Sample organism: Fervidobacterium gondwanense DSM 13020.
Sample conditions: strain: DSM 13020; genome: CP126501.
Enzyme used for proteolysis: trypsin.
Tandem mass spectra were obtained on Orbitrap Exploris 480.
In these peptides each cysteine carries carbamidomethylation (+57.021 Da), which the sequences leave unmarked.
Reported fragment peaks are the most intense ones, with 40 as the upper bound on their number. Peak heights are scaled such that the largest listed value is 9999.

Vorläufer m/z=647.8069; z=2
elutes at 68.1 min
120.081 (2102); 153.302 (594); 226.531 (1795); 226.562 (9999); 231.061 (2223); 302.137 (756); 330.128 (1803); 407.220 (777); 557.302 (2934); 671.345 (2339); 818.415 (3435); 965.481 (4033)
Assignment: DDVFFNPGVER
How sure: high, 99%
Monoisotopic mass: 1293.5990 Da
Precursor mass error: +0.2 ppm
Share of listed intensity explained: 60%
Backbone bonds with an ion: 5 of 10
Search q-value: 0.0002
Neutral mass: 1293.599 Da
Order taken from the database: P7-R11
Peak assignments: 120.08: immonium F, 231.06: b2, 302.14: a3, 330.13: b3, 557.30: y5, 671.35: y6, 818.42: y7, 965.48: y8